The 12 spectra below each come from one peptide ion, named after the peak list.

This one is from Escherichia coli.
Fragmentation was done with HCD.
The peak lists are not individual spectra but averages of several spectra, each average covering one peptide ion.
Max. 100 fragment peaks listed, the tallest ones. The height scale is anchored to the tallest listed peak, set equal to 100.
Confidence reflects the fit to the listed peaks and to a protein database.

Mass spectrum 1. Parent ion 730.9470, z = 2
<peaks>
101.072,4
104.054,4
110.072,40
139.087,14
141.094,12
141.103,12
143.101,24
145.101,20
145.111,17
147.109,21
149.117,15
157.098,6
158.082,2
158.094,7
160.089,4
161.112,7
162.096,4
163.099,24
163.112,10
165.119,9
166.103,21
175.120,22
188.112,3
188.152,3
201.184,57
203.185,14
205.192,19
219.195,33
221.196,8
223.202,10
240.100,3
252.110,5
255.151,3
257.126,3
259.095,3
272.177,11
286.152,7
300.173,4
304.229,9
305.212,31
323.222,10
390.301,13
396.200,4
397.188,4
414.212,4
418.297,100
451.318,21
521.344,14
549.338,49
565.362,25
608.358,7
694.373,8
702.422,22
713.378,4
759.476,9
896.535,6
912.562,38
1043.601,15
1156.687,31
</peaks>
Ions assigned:
451.318 y1
565.362 y2
702.422 y3
912.562 y5
1043.601 y6
418.297 b1
549.338 b2
759.476 b4
896.535 b5
390.301 a1
521.344 a2
104.054 imm M
110.072 imm H
305.212 cleaved tag
Best hit: [+304.2054]-LMPLHNK[+304.2054] (prob. 99%)
From protein: 4-hydroxy-tetrahydrodipicolinate synthase (dapA, P0A6L2); Species: Escherichia coli

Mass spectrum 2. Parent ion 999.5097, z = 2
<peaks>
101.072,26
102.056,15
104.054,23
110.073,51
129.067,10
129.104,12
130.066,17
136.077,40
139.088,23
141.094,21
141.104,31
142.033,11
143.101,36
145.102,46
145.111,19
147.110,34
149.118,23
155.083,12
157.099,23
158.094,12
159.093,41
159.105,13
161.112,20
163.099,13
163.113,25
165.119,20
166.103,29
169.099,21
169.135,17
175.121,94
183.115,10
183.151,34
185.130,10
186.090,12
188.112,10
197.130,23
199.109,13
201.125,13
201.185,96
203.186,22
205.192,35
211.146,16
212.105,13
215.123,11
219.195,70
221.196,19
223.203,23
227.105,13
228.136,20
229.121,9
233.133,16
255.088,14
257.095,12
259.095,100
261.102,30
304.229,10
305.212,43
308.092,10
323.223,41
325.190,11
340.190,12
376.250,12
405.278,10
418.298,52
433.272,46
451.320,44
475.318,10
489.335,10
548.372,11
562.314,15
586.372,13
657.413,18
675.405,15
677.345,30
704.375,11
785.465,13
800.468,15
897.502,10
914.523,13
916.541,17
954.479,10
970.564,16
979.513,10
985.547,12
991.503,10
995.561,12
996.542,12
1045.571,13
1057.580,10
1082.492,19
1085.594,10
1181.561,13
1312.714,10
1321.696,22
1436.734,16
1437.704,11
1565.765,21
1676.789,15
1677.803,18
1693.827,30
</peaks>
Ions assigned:
175.121 y1
704.375 y5
916.541 y7
1045.571 y8
1321.696 y10
1436.734 y11
1565.765 y12
433.272 b1
562.314 b2
677.345 b3
1082.492 b6
1181.561 b7
158.094 y1-NH3
1677.803 b11-NH3
405.278 a1
101.072 imm Q
102.056 imm E
159.093 imm W
305.212 cleaved tag
Best hit: [+304.2054]-QEDFEEVITLWER (prob. 99%)
From protein: Acetyltransferase YpeA (ypeA, P76539); Species: Escherichia coli

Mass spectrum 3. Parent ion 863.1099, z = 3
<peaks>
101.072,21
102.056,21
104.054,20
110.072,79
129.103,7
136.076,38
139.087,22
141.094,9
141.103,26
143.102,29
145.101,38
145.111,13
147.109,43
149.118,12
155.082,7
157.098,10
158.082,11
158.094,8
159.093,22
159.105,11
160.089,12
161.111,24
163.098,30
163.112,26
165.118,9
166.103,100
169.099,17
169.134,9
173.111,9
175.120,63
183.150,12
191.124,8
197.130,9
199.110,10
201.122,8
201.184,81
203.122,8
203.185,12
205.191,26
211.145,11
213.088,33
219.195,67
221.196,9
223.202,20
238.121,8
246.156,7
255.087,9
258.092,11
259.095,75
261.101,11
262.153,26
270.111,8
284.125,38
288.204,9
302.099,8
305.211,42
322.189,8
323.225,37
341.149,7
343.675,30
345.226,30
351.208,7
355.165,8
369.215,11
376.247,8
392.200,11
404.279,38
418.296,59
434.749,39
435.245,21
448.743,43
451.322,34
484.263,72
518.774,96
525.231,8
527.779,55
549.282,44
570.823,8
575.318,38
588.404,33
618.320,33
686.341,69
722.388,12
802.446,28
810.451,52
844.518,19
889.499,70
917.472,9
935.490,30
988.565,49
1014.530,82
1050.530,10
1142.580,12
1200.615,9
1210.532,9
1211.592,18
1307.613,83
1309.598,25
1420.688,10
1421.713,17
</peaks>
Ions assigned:
175.120 y1
246.156 y2
345.226 y3
618.320 y6
802.446 y8
917.472 y9
1014.530 y10
1142.580 y12
686.341 y14++
418.296 b1
588.404 b3
889.499 b6
988.565 b7
158.094 y1-NH3
284.125 APD internal
302.099 ADD internal
341.149 N[+0.9840]GAP internal
355.165 APDA internal
305.211 cleaved tag
Best hit: [+304.2054]-LAVADDVIDNN[+0.9840]GAPDAIASDVAR (prob. 85%); alternatively [+304.2054]-LAVADDVIDN[+0.9840]NGAPDAIASDVAR (prob. 15%)
From protein: Dephospho-CoA kinase (coaE, P0A6I9); Species: Escherichia coli

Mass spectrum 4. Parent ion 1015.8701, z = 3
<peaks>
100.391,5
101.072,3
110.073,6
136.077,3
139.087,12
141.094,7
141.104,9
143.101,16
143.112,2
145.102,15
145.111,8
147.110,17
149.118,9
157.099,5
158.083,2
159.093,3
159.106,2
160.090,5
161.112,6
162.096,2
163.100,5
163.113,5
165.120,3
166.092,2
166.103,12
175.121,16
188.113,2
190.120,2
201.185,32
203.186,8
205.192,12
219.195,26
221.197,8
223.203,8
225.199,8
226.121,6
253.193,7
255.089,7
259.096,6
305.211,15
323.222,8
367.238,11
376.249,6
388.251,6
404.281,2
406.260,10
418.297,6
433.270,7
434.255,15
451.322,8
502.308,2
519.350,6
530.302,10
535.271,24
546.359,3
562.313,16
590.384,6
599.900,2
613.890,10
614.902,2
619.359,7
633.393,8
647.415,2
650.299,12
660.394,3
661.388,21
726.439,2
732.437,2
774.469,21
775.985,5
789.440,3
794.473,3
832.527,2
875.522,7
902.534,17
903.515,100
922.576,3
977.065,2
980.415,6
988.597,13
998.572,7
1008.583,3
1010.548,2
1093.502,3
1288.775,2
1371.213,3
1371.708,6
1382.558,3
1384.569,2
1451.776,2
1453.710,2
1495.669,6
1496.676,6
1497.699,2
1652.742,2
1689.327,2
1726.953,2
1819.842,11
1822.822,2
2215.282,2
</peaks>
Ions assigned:
175.121 y1
535.271 y5
650.299 y6
980.415 y9
1093.502 y10
1382.558 y12
1495.669 y13
1819.842 y17
406.260 b1
519.350 b2
590.384 b3
647.415 b4
794.473 b5
613.890 b6++
726.439 b9++
775.985 b10++
832.527 b11++
977.065 b13++
226.121 PAG internal
305.211 cleaved tag
1496.676 y13 M+1
1497.699 y13 M+2
Best hit: [+304.2054]-TLAGFK[+304.2054]PAGVLC[+57.0215]ELTNDDGTMAR (prob. 99%)
From protein: 3,4-dihydroxy-2-butanone 4-phosphate synthase (ribB, P0A7J0); Species: Escherichia coli

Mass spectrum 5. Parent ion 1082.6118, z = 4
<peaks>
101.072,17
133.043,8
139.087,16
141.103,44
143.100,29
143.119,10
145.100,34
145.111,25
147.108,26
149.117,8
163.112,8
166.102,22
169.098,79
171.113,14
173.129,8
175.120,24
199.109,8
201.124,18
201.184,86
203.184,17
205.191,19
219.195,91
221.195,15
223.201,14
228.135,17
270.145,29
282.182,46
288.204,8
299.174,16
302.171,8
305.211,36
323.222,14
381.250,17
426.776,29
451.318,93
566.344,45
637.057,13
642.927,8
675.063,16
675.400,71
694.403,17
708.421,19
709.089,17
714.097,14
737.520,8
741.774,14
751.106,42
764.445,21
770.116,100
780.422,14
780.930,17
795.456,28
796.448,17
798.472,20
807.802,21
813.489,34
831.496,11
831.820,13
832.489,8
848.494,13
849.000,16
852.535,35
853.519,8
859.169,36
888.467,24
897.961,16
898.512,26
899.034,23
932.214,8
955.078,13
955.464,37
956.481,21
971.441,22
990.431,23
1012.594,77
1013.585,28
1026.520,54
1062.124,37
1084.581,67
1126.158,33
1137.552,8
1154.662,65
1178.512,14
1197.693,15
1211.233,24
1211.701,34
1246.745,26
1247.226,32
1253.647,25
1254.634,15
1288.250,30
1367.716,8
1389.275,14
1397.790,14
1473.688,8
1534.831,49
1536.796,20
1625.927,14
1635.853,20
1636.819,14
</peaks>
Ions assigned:
451.318 y1
566.344 y2
694.403 y3
795.456 y4
955.464 y5
1026.520 y6
1253.647 y8
1534.831 y11
1635.853 y12
737.520 b1
852.535 b2
426.776 b2++
642.927 b3++
1625.927 b6
813.489 b6++
849.000 b7++
955.078 b9++
637.057 b9+++
1012.594 b10++
675.400 b10+++
1062.124 b11++
708.421 b11+++
1126.158 b12++
751.106 b12+++
1154.662 b13++
770.116 b13+++
1211.233 b14++
807.802 b14+++
1246.745 b15++
831.496 b15+++
1137.552 y7-NH3
1288.250 b16-H2O++
141.103 PA-CO internal
143.119 AV-CO internal
169.098 PA internal
171.113 AV internal
173.129 TV-CO internal
199.109 TP internal
201.124 TV internal
228.135 VQ internal
270.145 TPA internal
282.182 PAI internal
299.174 QGI internal
302.171 TVT internal
381.250 PAIV internal
101.072 imm Q
133.043 imm C(cam)
305.211 cleaved tag
796.448 y4 M+1
831.820 b15+++ M+1
956.481 y5 M+1
1254.634 y8 M+1
Best hit: [+304.2054]-K[+304.2054]DK[+304.2054]PEDAVLDVQGIATVTPAIVQAC[+57.0215]TQDK[+304.2054] (prob. 99%)
From protein: Acid stress chaperone HdeA (hdeA, P0AES9); Species: Escherichia coli

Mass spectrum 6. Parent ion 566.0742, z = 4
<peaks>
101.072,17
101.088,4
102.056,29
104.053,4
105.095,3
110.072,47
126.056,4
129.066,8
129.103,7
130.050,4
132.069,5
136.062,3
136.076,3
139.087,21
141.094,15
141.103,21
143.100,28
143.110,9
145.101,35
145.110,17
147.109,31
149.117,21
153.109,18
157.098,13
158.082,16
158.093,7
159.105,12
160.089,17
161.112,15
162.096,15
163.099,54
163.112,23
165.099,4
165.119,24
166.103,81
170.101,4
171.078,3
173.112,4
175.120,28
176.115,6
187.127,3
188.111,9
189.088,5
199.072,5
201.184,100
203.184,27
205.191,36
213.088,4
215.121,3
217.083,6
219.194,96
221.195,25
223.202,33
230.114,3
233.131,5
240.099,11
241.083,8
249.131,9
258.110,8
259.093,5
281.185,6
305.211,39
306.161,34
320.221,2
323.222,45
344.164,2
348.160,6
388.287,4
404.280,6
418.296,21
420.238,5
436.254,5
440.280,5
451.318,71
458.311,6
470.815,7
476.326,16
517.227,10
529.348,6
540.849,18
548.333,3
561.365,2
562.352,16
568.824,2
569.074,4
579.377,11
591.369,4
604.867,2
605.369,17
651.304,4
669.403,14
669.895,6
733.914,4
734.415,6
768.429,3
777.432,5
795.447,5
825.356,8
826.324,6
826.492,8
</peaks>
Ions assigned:
451.318 y1
579.377 y2
795.447 y4
418.296 b1
476.326 b3++
540.849 b4++
605.369 b5++
669.403 b6++
733.914 b7++
777.432 b8++
561.365 y2-H2O
562.352 y2-NH3
768.429 b8-H2O++
101.072 imm Q
102.056 imm E
305.211 cleaved tag
669.895 b6++ M+1
734.415 b7++ M+1
Best hit: [+304.2054]-LTK[+304.2054]EEQESEQK[+304.2054] (prob. 90%)
From protein: Glucans biosynthesis glucosyltransferase H (mdoH, P62517); Species: Escherichia coli

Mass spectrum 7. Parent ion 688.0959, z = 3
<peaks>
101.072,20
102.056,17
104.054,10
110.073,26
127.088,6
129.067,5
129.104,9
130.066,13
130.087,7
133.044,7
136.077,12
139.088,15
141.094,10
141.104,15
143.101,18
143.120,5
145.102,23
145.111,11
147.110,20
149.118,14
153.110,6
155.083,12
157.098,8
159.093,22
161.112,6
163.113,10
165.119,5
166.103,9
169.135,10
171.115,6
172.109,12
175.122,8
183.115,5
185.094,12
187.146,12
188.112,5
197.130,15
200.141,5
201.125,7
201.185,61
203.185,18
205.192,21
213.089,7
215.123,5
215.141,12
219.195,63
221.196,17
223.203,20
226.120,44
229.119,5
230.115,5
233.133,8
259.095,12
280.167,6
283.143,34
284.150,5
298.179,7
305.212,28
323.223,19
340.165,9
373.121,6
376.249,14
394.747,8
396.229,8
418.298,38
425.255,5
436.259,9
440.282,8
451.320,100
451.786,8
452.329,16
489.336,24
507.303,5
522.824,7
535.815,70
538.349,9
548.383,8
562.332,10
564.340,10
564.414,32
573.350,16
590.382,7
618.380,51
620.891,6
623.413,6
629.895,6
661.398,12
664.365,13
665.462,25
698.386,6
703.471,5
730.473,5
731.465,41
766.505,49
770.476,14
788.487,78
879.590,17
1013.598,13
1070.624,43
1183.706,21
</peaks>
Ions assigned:
451.320 y1
564.414 y2
665.462 y3
766.505 y4
879.590 y5
418.298 b1
489.336 b2
618.380 b3
731.465 b4
788.487 b5
1013.598 b7
1070.624 b8
1183.706 b9
770.476 b5-H2O
590.382 a3
703.471 a4
283.143 GPQ internal
340.165 GPQG internal
396.229 LGPQ internal
101.072 imm Q
102.056 imm E
305.212 cleaved tag
284.150 GPQ internal M+1
452.329 y1 M+1
Best hit: [+304.2054]-LAELGPQGLITTLK[+304.2054] (prob. 99%)
From protein: Methionyl-tRNA formyltransferase (fmt, P23882); Species: Escherichia coli

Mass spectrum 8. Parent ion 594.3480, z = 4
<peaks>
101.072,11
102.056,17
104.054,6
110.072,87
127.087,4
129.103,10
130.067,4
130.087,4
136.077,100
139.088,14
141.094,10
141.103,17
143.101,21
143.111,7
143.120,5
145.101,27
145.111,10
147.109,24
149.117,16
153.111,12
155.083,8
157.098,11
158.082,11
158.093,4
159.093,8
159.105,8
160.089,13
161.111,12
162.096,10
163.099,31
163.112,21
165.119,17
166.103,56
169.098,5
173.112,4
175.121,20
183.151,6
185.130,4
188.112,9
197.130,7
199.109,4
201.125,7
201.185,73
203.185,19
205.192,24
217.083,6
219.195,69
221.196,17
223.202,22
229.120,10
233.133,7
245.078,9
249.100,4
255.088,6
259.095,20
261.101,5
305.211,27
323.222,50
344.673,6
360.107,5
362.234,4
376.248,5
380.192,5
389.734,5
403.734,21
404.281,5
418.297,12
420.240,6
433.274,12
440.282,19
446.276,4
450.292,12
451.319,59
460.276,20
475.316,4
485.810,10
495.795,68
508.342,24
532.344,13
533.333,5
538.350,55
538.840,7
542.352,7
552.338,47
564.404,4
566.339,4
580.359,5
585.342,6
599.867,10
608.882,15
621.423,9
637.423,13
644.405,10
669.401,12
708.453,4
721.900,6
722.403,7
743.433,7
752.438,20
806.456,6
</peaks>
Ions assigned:
451.319 y1
538.350 y2
637.423 y3
708.453 y4
433.274 b1
532.344 b2
669.401 b3
806.456 b4
403.734 b4++
460.276 b5++
495.795 b6++
552.338 b7++
608.882 b8++
644.405 b9++
752.438 b11++
599.867 b8-H2O++
743.433 b11-H2O++
101.072 imm Q
110.072 imm H
136.077 imm Y
305.211 cleaved tag
Best hit: [+304.2054]-QVHHIAIIATDYAVSK[+304.2054] (prob. 99%)
From protein: Uncharacterized protein YaeR (yaeR, P52096); Species: Escherichia coli

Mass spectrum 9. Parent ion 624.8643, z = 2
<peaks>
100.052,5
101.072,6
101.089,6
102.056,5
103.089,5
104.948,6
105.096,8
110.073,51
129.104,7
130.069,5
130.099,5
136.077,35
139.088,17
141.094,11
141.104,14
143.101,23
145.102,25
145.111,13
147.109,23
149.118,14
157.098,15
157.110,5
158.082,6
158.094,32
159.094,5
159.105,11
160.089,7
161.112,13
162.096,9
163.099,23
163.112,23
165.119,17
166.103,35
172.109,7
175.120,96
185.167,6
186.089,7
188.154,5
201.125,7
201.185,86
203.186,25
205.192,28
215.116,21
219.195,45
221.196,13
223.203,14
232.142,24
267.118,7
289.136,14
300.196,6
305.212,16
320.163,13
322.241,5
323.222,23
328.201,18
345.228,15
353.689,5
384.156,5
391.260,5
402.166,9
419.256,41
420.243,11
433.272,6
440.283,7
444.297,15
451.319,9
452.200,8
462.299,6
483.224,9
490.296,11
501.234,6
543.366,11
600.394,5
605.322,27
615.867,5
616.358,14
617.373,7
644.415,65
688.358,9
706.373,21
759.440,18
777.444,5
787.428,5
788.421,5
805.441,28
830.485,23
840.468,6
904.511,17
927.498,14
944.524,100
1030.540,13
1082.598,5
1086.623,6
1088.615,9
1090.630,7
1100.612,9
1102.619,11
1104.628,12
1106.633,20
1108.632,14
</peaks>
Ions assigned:
175.120 y1
232.142 y2
345.228 y3
444.297 y4
543.366 y5
644.415 y6
759.440 y7
830.485 y8
419.256 b1
490.296 b2
605.322 b3
706.373 b4
805.441 b5
904.511 b6
157.110 y1-H2O
158.094 y1-NH3
215.116 y2-NH3
328.201 y3-NH3
688.358 b4-H2O
787.428 b5-H2O
788.421 b5-NH3
391.260 a1
462.299 a2
777.444 a5
615.867 prec-H2O++
616.358 prec-NH3++
300.196 TVV internal
305.212 cleaved tag
159.094 y1-NH3 M+1
Best hit: [+304.2054]-NADTVVIGR (prob. 99%)
From protein: Lipoate-protein ligase A (lplA, P32099); Species: Escherichia coli

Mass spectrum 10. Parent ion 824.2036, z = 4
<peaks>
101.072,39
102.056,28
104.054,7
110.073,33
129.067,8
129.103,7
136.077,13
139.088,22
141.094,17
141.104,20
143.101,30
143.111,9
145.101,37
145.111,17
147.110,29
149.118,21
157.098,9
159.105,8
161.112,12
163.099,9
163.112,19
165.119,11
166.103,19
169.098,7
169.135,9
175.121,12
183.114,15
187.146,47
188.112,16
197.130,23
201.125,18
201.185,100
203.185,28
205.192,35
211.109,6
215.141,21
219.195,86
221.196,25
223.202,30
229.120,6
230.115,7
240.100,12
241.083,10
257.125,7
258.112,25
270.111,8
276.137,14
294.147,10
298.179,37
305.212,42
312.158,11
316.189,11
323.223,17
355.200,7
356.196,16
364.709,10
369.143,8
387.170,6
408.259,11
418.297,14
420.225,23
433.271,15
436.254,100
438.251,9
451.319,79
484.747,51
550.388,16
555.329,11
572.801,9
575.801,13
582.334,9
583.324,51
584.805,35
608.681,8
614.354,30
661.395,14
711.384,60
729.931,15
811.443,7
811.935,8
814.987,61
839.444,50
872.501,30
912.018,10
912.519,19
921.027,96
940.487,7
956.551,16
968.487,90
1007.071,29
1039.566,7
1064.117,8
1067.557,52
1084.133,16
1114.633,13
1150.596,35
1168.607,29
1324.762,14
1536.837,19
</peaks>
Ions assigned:
451.319 y1
550.388 y2
661.395 y9++
729.931 y10++
814.987 y12++
872.501 y13++
921.027 y14++
614.354 y14+++
956.551 y15++
1007.071 y16++
436.254 b1
583.324 b2
711.384 b3
839.444 b4
968.487 b5
1067.557 b6
1168.607 b7
912.018 y14-H2O++
912.519 y14-NH3++
1150.596 b7-H2O
408.259 a1
555.329 a2
811.443 a4
940.487 a5
1039.566 a6
141.104 AP-CO internal
169.098 AP internal
183.114 VT-H2O internal
187.146 TI-CO internal
197.130 TI-H2O internal
201.125 VT internal
211.109 EV-H2O internal
215.141 TI internal
229.120 EV internal
230.115 QE-CO internal
240.100 QE-H2O internal
257.125 QQ internal
258.112 QE internal
270.111 PN[+0.9840]G internal
276.137 FQ internal
298.179 TIT-H2O internal
316.189 TIT internal
101.072 imm Q
102.056 imm E
104.054 imm M
110.073 imm H
305.212 cleaved tag
Best hit: [+304.2054]-MFQQEVTITAPN[+0.9840]GLHTRPAAQFVK[+304.2054] (prob. 99%)
From protein: Phosphocarrier protein HPr (ptsH, P0AA04); Species: Escherichia coli

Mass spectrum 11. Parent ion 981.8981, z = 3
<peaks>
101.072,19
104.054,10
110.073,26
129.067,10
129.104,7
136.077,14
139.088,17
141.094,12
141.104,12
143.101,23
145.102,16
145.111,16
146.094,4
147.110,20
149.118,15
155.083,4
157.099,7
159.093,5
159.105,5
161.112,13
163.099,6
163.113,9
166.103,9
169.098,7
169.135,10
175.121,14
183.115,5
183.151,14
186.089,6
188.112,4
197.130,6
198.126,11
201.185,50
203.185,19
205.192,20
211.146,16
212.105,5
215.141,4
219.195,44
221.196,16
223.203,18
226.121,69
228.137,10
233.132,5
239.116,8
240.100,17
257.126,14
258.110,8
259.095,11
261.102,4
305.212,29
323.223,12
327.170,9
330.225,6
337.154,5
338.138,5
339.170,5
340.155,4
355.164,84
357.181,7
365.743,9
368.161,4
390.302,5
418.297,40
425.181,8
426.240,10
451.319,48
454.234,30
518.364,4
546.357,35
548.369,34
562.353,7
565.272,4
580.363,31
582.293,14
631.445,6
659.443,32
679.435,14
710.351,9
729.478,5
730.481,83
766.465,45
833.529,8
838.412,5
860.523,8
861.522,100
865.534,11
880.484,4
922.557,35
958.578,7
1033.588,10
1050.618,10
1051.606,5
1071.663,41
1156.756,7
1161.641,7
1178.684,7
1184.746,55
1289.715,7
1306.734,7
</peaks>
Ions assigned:
451.319 y1
580.363 y2
679.435 y3
766.465 y4
865.534 y5
922.557 y6
1050.618 y7
1178.684 y8
1306.734 y9
880.484 y13++
418.297 b1
546.357 b2
659.443 b3
730.481 b4
861.522 b5
958.578 b6
1071.663 b7
1184.746 b8
562.353 y2-H2O
1033.588 y7-NH3
1161.641 y8-NH3
1289.715 y9-NH3
390.302 a1
518.364 a2
631.445 a3
833.529 a5
1156.756 a8
337.154 PQE-H2O internal
339.170 QEV-H2O internal
355.164 PQE internal
357.181 QEV internal
454.234 PQEV internal
582.293 PQEVQ internal
710.351 PQEVQQ internal
101.072 imm Q
104.054 imm M
305.212 cleaved tag
1051.606 y7 M+1
Best hit: [+304.2054]-LQLAMPLLPQEVQQQGVSVEK[+304.2054] (prob. 99%)
From protein: Multidrug efflux pump subunit AcrB (acrB, P31224); Species: Escherichia coli

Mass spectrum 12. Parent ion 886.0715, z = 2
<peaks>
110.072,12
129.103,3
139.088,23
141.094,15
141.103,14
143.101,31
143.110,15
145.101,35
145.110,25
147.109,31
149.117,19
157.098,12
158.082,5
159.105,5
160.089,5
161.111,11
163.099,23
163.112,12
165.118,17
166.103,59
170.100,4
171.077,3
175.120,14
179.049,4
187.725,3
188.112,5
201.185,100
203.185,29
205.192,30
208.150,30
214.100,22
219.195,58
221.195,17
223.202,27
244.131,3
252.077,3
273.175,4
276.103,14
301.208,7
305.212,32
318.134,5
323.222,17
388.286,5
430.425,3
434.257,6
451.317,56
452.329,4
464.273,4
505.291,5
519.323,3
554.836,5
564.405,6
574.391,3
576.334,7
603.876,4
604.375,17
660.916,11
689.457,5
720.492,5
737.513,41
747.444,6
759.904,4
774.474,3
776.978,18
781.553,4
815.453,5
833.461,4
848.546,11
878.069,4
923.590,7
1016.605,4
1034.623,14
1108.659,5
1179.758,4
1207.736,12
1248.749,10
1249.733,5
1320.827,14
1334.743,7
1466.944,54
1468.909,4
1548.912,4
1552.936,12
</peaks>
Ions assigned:
451.317 y1
564.405 y2
720.492 y4
848.546 y5
1034.623 y6
737.513 b1
923.590 b2
1108.659 b4
554.836 b4++
1207.736 b5
604.375 b5++
1320.827 b6
660.916 b6++
1179.758 a5
305.212 cleaved tag
Best hit: [+304.2054]-K[+304.2054]WQGVIK[+304.2054] (prob. 99%)
From protein: Ribosome maturation factor RimP (rimP, P0A8A8); Species: Escherichia coli